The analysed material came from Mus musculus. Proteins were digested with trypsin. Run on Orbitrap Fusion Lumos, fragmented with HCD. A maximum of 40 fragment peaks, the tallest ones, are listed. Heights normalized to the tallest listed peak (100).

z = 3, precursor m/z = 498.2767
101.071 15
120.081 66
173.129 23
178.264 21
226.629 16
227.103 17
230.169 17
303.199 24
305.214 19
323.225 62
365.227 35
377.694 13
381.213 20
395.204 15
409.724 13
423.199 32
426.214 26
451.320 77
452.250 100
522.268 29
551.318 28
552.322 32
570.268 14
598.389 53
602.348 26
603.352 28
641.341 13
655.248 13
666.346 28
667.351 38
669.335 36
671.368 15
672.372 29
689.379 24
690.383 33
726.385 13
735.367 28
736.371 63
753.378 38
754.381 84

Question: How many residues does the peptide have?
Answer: 10 residues long.

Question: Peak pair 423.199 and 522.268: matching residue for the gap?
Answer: gap=99.069; residue=valine (V); residue mass=99.068

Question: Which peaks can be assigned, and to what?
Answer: y1 (451.32) | Imm-F (120.08) | y2 (598.39) | b6 (669.34) | b4 (423.20) | b5 (522.27) | whole tag (305.21) | a4 (395.20) | a6 (641.34)

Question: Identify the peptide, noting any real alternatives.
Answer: VEGHVFPEFK(tmtpro)
Est. probability: 0.99
Lower-ranked matches: none found

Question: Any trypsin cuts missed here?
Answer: No missed cleavages.

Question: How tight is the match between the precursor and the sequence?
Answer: The calculated m/z equals 498.2755; accordingly, the error equals +2.4 ppm.

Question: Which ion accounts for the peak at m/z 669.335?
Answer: m/z 669.335 is labelled b6, which refers to the first 6 residues (VEGHVF), charge 1+.